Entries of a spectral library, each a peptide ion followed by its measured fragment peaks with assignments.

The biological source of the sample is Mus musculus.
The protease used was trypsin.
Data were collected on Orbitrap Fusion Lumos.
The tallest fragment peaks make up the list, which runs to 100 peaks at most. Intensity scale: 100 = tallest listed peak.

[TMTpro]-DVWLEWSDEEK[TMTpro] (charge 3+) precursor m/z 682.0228
102.056:9 (E immonium)
104.054:11
110.072:7
112.076:16
120.082:8
123.026:4
159.092:100 (W immonium)
175.108:11
187.087:6
201.419:4
203.068:6 (internal-SD)
230.171:12
243.136:5 (internal-LE)
262.141:15
282.164:4
305.217:10 (intact tag)
420.245:30 (b1)
424.291:5
451.321:38 (y1)
452.286:18
518.317:4
519.312:39 (b2)
520.749:4
565.301:16
580.252:4
580.368:17 (y2)
599.359:26
633.320:9
677.396:12 (a3)
678.385:31
705.393:54 (b3)
709.414:8 (y3)
761.376:5
790.486:7 (a4)
809.429:32
818.476:24 (b4)
824.437:8 (y4)
862.432:4
911.471:13 (y5)
912.461:5
922.510:7
947.527:28 (b5)
1031.519:5
ID confidence: 0.99

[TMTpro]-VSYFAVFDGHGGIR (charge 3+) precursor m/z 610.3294
101.072:4
102.055:2
104.053:2
110.072:30 (H immonium)
120.081:100 (F immonium)
136.076:28 (Y immonium)
143.119:3 (internal-AV-CO)
149.046:2
158.093:3 (y1-NH3)
159.092:3
167.094:3 (internal-GH-CO)
171.113:2 (internal-AV)
173.150:2
175.120:14 (y1)
178.062:2
187.145:2
191.118:2
195.089:5 (internal-GH)
211.182:2
219.151:2
221.086:3
228.136:2 (internal-GGI)
230.171:13
233.182:2
239.095:3
252.111:2 (internal-GHG)
270.157:5 (y5 2+)
281.151:3
285.011:6
299.064:4
305.216:11 (intact tag)
323.227:7
345.227:2 (y3)
355.072:15
356.181:3 (y7 2+)
362.238:2
376.296:3
385.222:2 (y4-NH3)
388.291:2
402.248:14 (y4)
404.285:16 (b1)
418.301:4
418.999:2
422.217:2
429.191:4
429.717:2 (y8 2+)
451.322:19
463.303:3
473.308:9 (b2-H2O)
490.305:3
491.316:28 (b2)
508.343:2
523.327:2
536.287:5
539.306:6 (y5)
544.266:2
550.394:5
555.360:2
561.296:2
571.234:2
573.338:3
579.299:3 (y6-NH3)
582.365:3
591.344:8
592.359:3
596.329:43 (y6)
608.312:2
626.385:12 (a3)
636.370:12 (b3-H2O)
638.361:4
651.436:3
653.378:3
654.381:53 (b3)
676.440:2
684.320:2
694.325:3 (y7-NH3)
699.346:4
704.430:9
711.355:20 (y7)
729.434:4
739.344:3
773.455:9 (a4)
800.461:2
801.449:32 (b4)
803.498:5
827.405:6
840.423:2
841.413:2
844.497:3 (a5)
858.425:28 (y8)
872.486:22 (b5)
940.500:2
957.494:10 (y9)
971.566:2
1028.531:7 (y10)
1029.551:2
1058.599:3
1063.614:5
1064.615:11
1175.633:2
ID confidence: 0.99

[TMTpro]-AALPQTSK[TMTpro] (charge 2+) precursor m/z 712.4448
110.072:2
115.087:2
120.081:2
136.075:1
173.150:4
175.121:2
218.127:2
226.119:9 (internal-PQ)
226.219:1
229.169:1
230.171:30
233.181:3
248.194:1
264.172:1
296.206:1
303.216:1
304.220:1
305.176:2
305.216:20 (intact tag)
309.194:1
327.168:5 (internal-PQT)
347.256:1
348.259:12 (a1)
375.249:5
376.254:48 (b1)
377.263:3
382.227:2
388.287:6
396.195:1
410.240:2 (internal-ALPQ)
414.202:3 (internal-PQTS)
418.296:3
419.296:10 (a2)
431.235:4
432.760:2 (y5 2+)
446.290:12
447.291:96 (b2)
451.321:16 (y1)
484.281:3
531.381:2
532.380:19 (a3)
537.350:3
538.356:19 (y2)
559.374:10
560.379:66 (b3)
583.280:1
617.334:2
621.395:2 (y3-H2O)
635.354:8
638.405:4
639.402:26 (y3)
673.384:2
674.356:3
690.388:2
691.382:4
692.376:4
697.398:1
703.379:7
708.389:11
709.398:17
723.347:2
740.373:4
750.431:4 (y4-NH3)
757.492:2 (a5)
767.461:7 (y4)
784.475:2
785.485:8 (b5)
819.475:1
820.484:2
822.483:2
828.474:2
829.476:5
846.499:7 (y5-H2O)
863.518:11
864.516:100 (y5)
886.537:2 (b6)
892.518:2
964.538:2
973.575:3 (b7)
977.600:8 (y6)
991.583:1
1048.629:7 (y7)
1113.647:1
1119.669:3
1194.723:3
1204.716:1
1238.708:1
1250.760:3
1251.739:2
1262.751:6
1266.747:3
1267.765:19
1268.769:23
ID confidence: 0.99

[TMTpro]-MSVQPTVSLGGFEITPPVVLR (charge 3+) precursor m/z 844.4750
101.071:7 (Q immonium)
110.072:9
120.081:20 (F immonium)
136.076:2
169.134:2 (internal-PV-CO)
171.113:8 (internal-LG)
173.129:3 (internal-TV-CO)
175.120:10 (y1)
177.103:3 (internal-GF-CO)
181.098:18 (internal-PT-H2O)
183.114:2 (internal-TV-H2O)
187.108:2 (internal-SV)
197.129:3 (internal-PV)
199.109:11 (internal-PT)
201.124:2 (internal-TV)
205.098:2 (internal-GF)
209.093:2
215.140:3 (internal-IT)
228.135:2 (internal-VQ)
230.171:4
262.119:2 (internal-GGF)
270.145:2
277.120:5 (internal-FE)
280.166:4 (internal-PTV-H2O)
288.203:3 (y2)
294.182:6 (internal-PPV)
296.198:3 (internal-PVV)
297.684:2
298.178:2 (internal-PTV)
302.677:4
305.215:5 (intact tag)
309.157:2
311.683:3
315.167:2 (internal-SVQ)
323.226:4
334.141:2 (internal-GFE)
340.728:2 (y6 2+)
349.188:2
365.257:2
367.199:13
375.713:4
385.211:3 (internal-PTVS)
387.276:3 (y3)
391.163:2 (internal-GGFE)
393.252:6 (internal-PPVV)
408.261:2 (a1)
424.238:2
436.257:11 (b1)
451.327:3
465.756:2
474.763:3
495.288:2 (a2)
505.279:7 (b2-H2O)
506.340:4
515.292:4
523.288:21 (b2)
524.282:3
549.799:2
558.808:3
565.368:2
566.365:2 (y5-NH3)
567.811:2
583.397:5 (y5)
594.365:7 (a3)
604.346:7 (b3-H2O)
620.418:5
621.363:2
622.358:38 (b3)
639.383:5
663.422:11 (y6-NH3)
678.454:2
680.448:43 (y6)
722.422:9 (a4)
731.445:2
737.476:6
749.420:3
750.417:100 (b4)
764.472:2 (y7-NH3)
765.479:2
766.503:3
781.496:24 (y7)
850.550:2
894.582:19 (y8)
904.499:2
930.509:7 (b6-H2O)
932.455:2
948.517:9 (b6)
1019.594:2 (a7)
1023.623:14 (y9)
1029.569:2 (b7-H2O)
1047.584:4 (b7)
1116.608:5 (b8-H2O)
1134.629:3 (b8)
1170.687:5 (y10)
1227.719:10 (y11)
1240.714:2
1284.735:17 (y12)
1397.828:2 (y13)
1484.849:4 (y14)
1485.851:4 (y14 M+1)
ID confidence: 0.90

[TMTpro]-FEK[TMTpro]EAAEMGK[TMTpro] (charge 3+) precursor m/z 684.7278
102.055:9 (E immonium)
109.432:9
110.071:51
120.082:11 (F immonium)
139.729:9
173.150:22
175.119:28
230.171:100
233.181:21
305.216:58 (intact tag)
323.227:22
351.193:9
352.988:11
360.032:18
388.289:25
424.290:14 (a1)
442.276:11
451.321:34 (y1)
452.288:20 (b1)
508.346:51 (y2)
521.130:11
571.841:17 (b4 2+)
581.331:26 (b2)
582.883:12
593.365:15
607.360:22 (b5 2+)
639.382:41 (y3)
642.883:13 (b6 2+)
643.389:13 (b6 2+ M+1)
707.402:19 (b7 2+)
737.208:10
768.425:27 (y4)
839.473:25 (y5)
852.472:12
858.514:13
910.504:22 (y6)
911.996:12
946.042:13
946.526:23
948.532:13
949.027:47
960.528:10
986.557:17
987.548:21
1012.584:12
1013.641:11 (b3)
1039.541:19 (y7)
1040.573:14
1058.576:19
1059.593:25
1129.620:17
1130.637:18
1214.654:12
1231.664:11
1259.668:16
1729.931:20
1730.885:21
1739.914:16
1740.926:25
1741.942:41
ID confidence: 0.99